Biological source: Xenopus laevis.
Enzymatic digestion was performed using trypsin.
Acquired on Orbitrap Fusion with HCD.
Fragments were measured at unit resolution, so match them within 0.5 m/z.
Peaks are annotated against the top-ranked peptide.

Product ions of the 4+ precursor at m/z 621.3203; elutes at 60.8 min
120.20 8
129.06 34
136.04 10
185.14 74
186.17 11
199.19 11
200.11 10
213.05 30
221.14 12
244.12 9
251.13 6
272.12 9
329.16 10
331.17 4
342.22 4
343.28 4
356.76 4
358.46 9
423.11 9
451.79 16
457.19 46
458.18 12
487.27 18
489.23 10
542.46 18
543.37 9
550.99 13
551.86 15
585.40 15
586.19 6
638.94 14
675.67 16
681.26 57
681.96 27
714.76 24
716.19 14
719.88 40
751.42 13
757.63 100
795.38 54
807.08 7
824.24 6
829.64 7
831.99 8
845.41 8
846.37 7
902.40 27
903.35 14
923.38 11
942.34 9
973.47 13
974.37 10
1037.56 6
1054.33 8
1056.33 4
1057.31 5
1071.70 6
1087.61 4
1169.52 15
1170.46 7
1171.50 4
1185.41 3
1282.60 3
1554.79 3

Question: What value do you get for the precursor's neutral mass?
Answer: 2481.252 Da, the result of (m/z minus 1.00728) times 4.

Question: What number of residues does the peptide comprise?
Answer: The peptide is 21 residues long.

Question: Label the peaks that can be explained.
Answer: y4 (457.19) | y5 +K (585.40) | y7 +EM (845.41) | y8 +G (902.40) | y8++ (451.79) | y9 +A (973.47) | y9++ (487.27) | y10++ +Q (550.99) | y14++ (829.64) | y17+++ +VRE (681.26) | y18+++ +D (719.88) | y19+++ +I (757.63) | y20+++ +L (795.38) | b2 +VL (213.05) | b4++ +ID (221.14) | y1-H2O (129.06) | y3-H2O (342.22) | y10-H2O++ (542.46) | a2 (185.14) | y7++ or b4-H2O (423.11) | Imm-F (120.20) | Imm-Y (136.04) | y4 iso1 (458.18) | y8 iso1 (903.35) | y9 iso1 (974.37)

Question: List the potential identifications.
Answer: VLIDVREYFMDQAGEMKPGRK (firm)